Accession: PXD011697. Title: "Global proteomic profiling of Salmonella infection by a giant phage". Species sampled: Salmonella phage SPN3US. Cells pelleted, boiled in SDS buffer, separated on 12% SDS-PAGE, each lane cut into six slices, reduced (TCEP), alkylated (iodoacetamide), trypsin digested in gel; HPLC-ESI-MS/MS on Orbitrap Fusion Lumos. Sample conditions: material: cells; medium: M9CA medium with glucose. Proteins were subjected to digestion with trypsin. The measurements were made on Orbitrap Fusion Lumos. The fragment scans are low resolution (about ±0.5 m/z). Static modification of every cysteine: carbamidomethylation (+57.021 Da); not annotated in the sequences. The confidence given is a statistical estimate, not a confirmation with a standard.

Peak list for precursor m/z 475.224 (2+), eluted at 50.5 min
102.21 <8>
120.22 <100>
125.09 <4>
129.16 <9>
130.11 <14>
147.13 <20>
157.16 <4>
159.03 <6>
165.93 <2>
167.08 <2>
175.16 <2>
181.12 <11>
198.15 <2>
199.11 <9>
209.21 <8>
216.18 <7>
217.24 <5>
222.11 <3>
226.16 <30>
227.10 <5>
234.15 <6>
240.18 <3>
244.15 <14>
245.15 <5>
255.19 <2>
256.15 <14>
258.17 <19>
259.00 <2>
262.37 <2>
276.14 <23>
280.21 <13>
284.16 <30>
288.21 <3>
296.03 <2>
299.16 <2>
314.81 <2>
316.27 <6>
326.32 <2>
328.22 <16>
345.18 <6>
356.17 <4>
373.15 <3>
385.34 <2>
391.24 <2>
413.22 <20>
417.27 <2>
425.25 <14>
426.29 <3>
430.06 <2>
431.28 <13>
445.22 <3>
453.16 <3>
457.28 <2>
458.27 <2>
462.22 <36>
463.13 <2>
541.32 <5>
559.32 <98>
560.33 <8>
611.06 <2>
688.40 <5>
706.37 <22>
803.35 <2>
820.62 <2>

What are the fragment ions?
147.13 y1 +K, 276.14 y2 +E, 462.22 y3 +W, 559.32 y4 +P, 280.21 y4^2, 706.37 y5 +F, 244.15 b2 +EN, 391.24 b3 +F, 129.16 y1-H2O, 130.11 y1-NH3, 258.17 y2-H2O, 445.22 y3-NH3, 541.32 y4-H2O, 688.40 y5-H2O, 226.16 b2-H2O, 373.15 b3-H2O, 102.21 a1, 216.18 a2, 120.22 imm(F), 159.03 imm(W), 463.13 y3+i, 560.33 y4+i

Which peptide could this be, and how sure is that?
ENFPWEK (confidence 0.99)

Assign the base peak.
It is imm(F) at m/z 120.22: the immonium ion of phenylalanine.

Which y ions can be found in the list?
y1, y2, y3, y4 and y5.

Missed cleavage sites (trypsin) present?
No.